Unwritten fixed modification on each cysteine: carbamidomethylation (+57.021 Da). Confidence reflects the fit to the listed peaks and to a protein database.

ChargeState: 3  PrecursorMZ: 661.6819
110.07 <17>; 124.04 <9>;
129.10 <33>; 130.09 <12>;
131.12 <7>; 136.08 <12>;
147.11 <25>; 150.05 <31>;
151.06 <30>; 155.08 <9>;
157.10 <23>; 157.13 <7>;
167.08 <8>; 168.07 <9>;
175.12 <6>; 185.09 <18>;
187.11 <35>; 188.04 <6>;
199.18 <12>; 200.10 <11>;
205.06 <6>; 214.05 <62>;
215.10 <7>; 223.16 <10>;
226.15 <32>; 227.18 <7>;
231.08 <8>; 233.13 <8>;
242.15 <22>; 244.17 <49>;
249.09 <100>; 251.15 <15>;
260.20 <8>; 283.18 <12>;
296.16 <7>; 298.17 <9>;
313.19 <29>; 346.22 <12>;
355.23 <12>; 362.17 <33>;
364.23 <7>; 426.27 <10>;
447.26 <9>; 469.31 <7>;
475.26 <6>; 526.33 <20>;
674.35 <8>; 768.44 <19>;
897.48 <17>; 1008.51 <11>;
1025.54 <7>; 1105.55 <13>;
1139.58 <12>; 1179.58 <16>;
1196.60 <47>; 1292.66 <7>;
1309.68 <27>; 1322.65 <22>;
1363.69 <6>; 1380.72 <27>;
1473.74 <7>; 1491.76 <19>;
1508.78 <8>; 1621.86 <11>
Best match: TM(+15.99)ILQALGNQENQGPKPK
Assignment confidence: 0.99
Molecular formula: C84H143N25O28S; Calculated monoisotopic mass: 1982.0255 Da; Bonds covered: 14 of 17; Order taken from the database: T1-M2, N12-Q13, P15-K16
What each peak is:
ion	m/z
y1	147.11
y2	244.17
y4	469.31
y5	526.33
y7	768.44
y8	897.48
y9	1025.54
y10	1139.58
y11	1196.60
y12	1309.68
y13	1380.72
y14	1508.78
y15	1621.86
b2	249.09
b3	362.17
b4	475.26
b6	674.35
y1-H2O	129.10
y1-NH3	130.09
y2-H2O	226.15
y3-NH3	355.23
y9-NH3	1008.51
y11-NH3	1179.58
y12-NH3	1292.66
y13-NH3	1363.69
y14-NH3	1491.76
b2-CH4SO	185.09
b2-H2O	231.08
b3-CH4SO	298.17
int(GP)	155.08
int(IL-CO)	199.18
int(QA)	200.10
int(IL)	227.18
int(LQ)	242.15
int(GPK)	283.18
int(LQA)	313.19
int(ILQA)	426.27

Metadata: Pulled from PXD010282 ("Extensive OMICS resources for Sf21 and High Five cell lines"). Organisms in this study: Spodoptera frugiperda and Trichoplusia ni. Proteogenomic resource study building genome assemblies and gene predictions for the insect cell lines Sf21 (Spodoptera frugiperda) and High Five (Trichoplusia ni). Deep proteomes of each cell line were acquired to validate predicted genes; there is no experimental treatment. Sample details: strain: Sf21; material: cells; extract: tryptic peptides, high pH reversed-phase prefractionated; method: MaxQuant Andromeda peak list, HCD FTMS. Digestion: trypsin. Charge deconvolution was applied to those fragments whose charge was readable.